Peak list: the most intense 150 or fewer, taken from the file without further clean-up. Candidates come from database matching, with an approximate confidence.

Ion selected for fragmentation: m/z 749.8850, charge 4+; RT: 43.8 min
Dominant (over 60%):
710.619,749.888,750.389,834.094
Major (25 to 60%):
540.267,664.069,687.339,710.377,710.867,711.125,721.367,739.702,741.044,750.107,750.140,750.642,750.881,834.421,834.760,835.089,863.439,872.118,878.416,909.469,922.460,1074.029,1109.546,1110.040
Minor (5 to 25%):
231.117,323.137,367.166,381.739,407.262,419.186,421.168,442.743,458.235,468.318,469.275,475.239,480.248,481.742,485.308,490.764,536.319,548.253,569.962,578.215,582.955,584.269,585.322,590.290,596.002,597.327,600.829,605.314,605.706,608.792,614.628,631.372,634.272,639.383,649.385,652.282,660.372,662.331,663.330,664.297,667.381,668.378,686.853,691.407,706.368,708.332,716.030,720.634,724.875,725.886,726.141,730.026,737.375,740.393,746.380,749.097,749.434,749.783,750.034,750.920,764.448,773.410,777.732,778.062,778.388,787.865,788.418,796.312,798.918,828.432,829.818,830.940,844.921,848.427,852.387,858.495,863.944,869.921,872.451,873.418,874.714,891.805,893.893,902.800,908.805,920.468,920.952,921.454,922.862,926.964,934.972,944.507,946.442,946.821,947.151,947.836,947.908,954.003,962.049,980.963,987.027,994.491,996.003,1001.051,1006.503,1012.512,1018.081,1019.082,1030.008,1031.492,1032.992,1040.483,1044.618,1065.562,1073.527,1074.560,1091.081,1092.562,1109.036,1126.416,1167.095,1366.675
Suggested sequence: TGPQLGLLASAFDEFKNEVNKNDVVYK
Assignment confidence: 0.90
What each peak is: 367.17 (b4-17), 480.25 (b5-17), 481.74 (y8-17(2+)), 639.38 (a7), 663.33 (y16(3+)), 667.38 (b7), 716.03 (y18(3+)), 737.38 (y6), 739.70 (y19(3+)), 749.89 (precursor(4+)), 750.14 (precursor(4+) isotope), 750.39 (precursor(4+) 2nd isotope), 750.64 (precursor(4+) 3rd isotope), 798.92 (y13(2+)), 834.09 (y22(3+)), 834.42 (y22(3+) isotope), 834.76 (y22(3+) 2nd isotope), 835.09 (y22(3+) 3rd isotope), 863.44 (y14(2+)), 863.94 (y14(2+) isotope), 920.95 (y15(2+)), 921.45 (y15(2+) isotope), 946.82 (y25(3+)), 947.15 (y25(3+) isotope), 994.49 (y16(2+)), 1030.01 (y17(2+)), 1073.53 (y18(2+)), 1074.03 (y18(2+) isotope), 1109.04 (y19(2+)), 1109.55 (y19(2+) isotope), 1110.04 (y19(2+) 2nd isotope)

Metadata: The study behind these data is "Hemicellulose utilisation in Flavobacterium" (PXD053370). Taxon: Flavobacterium sp. F52. Experimental condition: strain: DSM2064 (UW101); material: whole cells; medium: minimal A medium with xyloglucan. The digestion used trypsin. Acquisition was done on Orbitrap Fusion.